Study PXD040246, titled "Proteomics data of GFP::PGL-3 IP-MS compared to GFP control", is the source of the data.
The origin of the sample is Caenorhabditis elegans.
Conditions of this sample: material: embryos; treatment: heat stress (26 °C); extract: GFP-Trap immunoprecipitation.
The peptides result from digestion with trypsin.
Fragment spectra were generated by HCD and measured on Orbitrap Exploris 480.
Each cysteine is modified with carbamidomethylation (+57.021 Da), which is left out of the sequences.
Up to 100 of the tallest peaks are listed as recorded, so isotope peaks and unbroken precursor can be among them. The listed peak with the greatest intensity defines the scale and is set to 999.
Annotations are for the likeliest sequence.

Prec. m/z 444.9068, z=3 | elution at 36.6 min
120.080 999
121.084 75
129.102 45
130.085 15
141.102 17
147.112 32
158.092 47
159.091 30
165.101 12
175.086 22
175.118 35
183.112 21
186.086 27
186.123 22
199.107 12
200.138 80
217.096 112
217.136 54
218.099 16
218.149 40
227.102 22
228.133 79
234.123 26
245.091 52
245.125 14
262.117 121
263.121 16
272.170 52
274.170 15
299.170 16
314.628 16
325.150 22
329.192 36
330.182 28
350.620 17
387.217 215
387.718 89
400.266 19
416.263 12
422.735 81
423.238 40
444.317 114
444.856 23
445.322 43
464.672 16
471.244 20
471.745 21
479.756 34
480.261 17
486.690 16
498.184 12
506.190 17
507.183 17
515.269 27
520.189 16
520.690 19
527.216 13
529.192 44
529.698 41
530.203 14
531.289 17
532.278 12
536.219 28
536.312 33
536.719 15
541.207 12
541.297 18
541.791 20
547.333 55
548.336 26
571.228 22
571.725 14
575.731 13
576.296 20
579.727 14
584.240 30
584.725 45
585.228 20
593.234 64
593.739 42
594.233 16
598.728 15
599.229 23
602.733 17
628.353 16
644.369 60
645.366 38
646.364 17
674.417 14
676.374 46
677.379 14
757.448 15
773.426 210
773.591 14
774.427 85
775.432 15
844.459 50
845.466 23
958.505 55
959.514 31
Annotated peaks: 175.118: y1 +R | 272.170: y2 +P | 400.266: y3 +K | 547.333: y4 +F | 274.170: y4^2+ | 676.374: y5 +E | 773.426: y6 +P | 387.217: y6^2+ | 844.459: y7 +A | 422.735: y7^2+ | 958.505: y8 +N | 479.756: y8^2+ | 262.117: b2 +FN | 158.092: y1-17 | 471.244: y8-17^2+ | 245.091: b2-17 | 234.123: a2 | 186.086: int(NA) | 199.107: int(PE-28) | 200.138: int(NI-28) | 227.102: int(PE) | 228.133: int(NI) | 299.170: int(INA) | 120.080: imm F | 121.084: imm F isotope | 263.121: b2 isotope | 387.718: y6^2+ isotope | 423.238: y7^2+ isotope | 471.745: y8-17^2+ isotope | 480.261: y8^2+ isotope | 548.336: y4 isotope | 677.379: y5 isotope | 774.427: y6 isotope | 775.432: y6 2nd isotope | 845.466: y7 isotope | 959.514: y8 isotope
Assignment: FNINAPEFKPR
Conf.: very high, 99%
Modified residues: none
Precursor mass error: -0.0 ppm
Bond coverage: 9 of 10
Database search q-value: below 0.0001
Taxon: Caenorhabditis elegans
Neutral mass: 1331.699 Da
Order not fixed by the main ion series: F1-N2